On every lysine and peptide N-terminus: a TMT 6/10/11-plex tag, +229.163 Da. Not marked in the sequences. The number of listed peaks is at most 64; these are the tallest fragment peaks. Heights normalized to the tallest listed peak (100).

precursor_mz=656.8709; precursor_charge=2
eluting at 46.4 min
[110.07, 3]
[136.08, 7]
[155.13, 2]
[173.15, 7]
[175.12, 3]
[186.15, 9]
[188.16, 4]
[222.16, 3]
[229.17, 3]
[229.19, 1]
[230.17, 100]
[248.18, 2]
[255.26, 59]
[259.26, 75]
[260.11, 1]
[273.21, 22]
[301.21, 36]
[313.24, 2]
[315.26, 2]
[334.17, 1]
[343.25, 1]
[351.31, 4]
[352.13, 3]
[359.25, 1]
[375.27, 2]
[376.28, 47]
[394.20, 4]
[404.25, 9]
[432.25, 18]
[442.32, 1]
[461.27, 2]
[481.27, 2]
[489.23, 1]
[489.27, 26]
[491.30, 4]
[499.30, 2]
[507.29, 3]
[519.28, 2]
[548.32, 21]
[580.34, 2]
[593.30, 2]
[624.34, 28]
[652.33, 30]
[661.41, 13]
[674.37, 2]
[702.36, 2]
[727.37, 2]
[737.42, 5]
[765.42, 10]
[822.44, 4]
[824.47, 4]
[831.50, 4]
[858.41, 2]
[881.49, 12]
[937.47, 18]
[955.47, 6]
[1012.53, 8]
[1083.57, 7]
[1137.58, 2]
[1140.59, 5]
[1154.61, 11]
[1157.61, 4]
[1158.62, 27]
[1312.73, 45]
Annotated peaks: {"y1+ +K": 376.28, "y2+ +D": 491.30, "y3+ +G": 548.32, "y4+ +L": 661.41, "y5+ +Y": 824.47, "y6+ +G": 881.49, "y7+ +M": 1012.53, "b1+ +A": 301.21, "b2+ +M": 432.25, "b3+ +G": 489.27, "b4+ +Y": 652.33, "b5+ +L": 765.42, "b6+ +G": 822.44, "b7+ +D": 937.47, "y1-NH3+": 359.25, "a1+": 273.21, "a2+": 404.25, "a3+": 461.27, "a4+": 624.34, "a5+": 737.42, "p+": 1312.73, "int GYL": 334.17, "int MGY": 352.13, "imm Y": 136.08, "tag ion": 230.17}
Rank 1: AMGYLGDK
Match confidence: very high, 99%
Chemical formula: C53[13C]8H99N11[15N]2O16S
Explained intensity: 63%
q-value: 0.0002
From protein: Late embryogenesis abundant protein ECP63-like domain-containing protein (KIW84_062107, A0A9D5A5D8)
Position in protein: 244-251
Taxon: Pisum sativum
Order taken from the database: none

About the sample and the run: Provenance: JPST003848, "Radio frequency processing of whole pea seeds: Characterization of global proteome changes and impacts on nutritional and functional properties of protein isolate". This one is from Lathyrus oleraceus subsp. oleraceus. Sample conditions: material: seed protein isolate. Protease for the digest: trypsin. The mass spectrometer was Q Exactive.